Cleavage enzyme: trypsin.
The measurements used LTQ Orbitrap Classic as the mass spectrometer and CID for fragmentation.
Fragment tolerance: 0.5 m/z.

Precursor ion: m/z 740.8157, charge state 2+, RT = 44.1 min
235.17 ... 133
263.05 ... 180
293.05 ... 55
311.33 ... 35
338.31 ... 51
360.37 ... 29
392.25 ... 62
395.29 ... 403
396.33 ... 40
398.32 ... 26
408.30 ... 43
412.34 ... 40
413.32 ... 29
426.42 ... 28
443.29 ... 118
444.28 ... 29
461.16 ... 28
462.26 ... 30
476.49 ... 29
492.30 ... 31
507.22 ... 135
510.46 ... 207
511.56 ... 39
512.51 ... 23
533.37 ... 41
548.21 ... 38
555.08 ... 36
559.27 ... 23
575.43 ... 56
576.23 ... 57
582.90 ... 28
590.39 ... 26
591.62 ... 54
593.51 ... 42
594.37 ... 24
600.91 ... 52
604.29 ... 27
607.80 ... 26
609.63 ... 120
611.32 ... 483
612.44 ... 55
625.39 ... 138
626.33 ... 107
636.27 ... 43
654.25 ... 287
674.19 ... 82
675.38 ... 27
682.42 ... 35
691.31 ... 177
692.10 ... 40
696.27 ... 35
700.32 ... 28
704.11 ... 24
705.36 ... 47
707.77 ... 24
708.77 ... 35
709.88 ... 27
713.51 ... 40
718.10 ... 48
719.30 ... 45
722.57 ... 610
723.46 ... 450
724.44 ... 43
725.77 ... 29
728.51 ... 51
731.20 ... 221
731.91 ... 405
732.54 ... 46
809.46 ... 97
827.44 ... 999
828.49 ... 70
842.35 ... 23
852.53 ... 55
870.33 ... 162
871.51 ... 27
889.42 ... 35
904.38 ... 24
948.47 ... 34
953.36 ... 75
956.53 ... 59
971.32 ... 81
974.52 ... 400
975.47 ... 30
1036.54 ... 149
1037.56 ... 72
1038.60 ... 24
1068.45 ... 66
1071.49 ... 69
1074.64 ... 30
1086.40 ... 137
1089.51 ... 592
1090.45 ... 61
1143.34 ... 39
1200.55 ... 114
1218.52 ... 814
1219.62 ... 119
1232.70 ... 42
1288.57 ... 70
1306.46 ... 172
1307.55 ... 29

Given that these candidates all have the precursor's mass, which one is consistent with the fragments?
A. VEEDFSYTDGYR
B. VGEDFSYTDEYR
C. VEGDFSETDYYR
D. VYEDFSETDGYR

D; VYEDFSETDGYR. How many b and y ions does each candidate match? 12 for A, 5 for B, 6 for C and 19 for D.

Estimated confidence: firm, 99%
Annotated peaks:
  235.17 a2
  263.05 b2
  338.31 y2
  392.25 b3
  395.29 y3
  396.33 y3 iso1
  492.30 y4-H2O
  507.22 b4
  510.46 y4
  511.56 y4 iso1
  609.63 y10^2
  611.32 y5
  612.44 y5 iso1
  636.27 b5-H2O
  654.25 b5
  691.31 y11^2
  731.91 prec-H2O^2
  809.46 y7-H2O
  827.44 y7
  828.49 y7 iso1
  870.33 b7
  871.51 b7 iso1
  953.36 b8-H2O
  956.53 y8-H2O
  971.32 b8
  974.52 y8
  975.47 y8 iso1
  1068.45 b9-H2O
  1071.49 y9-H2O
  1086.40 b9
  1089.51 y9
  1090.45 y9 iso1
  1143.34 b10
  1200.55 y10-H2O
  1218.52 y10
  1219.62 y10 iso1
  1288.57 b11-H2O
  1306.46 b11
  1307.55 b11 iso1